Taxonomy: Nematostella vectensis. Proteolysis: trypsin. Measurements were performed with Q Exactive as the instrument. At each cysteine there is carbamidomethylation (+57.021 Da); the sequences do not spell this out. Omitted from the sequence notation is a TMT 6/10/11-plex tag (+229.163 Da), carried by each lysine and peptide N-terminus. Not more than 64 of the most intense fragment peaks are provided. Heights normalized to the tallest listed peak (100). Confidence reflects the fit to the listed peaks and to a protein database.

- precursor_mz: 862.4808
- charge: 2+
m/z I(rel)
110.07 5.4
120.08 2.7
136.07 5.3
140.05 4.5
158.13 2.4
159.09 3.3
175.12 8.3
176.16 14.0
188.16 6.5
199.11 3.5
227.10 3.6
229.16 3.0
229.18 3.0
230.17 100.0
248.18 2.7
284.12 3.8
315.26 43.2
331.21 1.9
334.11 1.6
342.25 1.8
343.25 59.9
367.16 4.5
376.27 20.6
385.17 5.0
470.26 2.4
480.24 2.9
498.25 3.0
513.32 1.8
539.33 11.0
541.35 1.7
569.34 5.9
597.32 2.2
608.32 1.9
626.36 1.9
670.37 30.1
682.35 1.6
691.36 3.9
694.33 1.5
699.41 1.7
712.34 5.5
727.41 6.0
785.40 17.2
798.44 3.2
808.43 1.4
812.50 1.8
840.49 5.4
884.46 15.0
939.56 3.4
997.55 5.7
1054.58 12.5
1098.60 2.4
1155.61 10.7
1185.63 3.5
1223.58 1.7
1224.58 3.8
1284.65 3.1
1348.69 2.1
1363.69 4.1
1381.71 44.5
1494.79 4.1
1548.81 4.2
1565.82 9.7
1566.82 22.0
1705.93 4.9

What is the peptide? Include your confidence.
LPEGTIVDMYK - 99%

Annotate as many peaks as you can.
136.07 -> imm. Y, 199.11 -> int. PE-CO, 227.10 -> int. PE, 230.17 -> cleaved tag, 284.12 -> int. PEG, 315.26 -> a1, 343.25 -> b1, 376.27 -> y1, 385.17 -> int. PEGT, 498.25 -> int. PEGTI, 539.33 -> y2, 541.35 -> a3, 569.34 -> b3, 597.32 -> int. PEGTIV, 626.36 -> b4, 670.37 -> y3, 682.35 -> y10-H2O 2+, 691.36 -> y10 2+, 699.41 -> a5, 727.41 -> b5, 785.40 -> y4, 812.50 -> a6, 840.49 -> b6, 884.46 -> y5, 939.56 -> b7, 997.55 -> y6, 1054.58 -> b8, 1098.60 -> y7, 1155.61 -> y8, 1185.63 -> b9, 1284.65 -> y9, 1348.69 -> b10, 1363.69 -> y10-H2O, 1381.71 -> y10

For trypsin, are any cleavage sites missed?
None present.

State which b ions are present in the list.
b1, b3, b4, b5, b6, b7, b8, b9 and b10.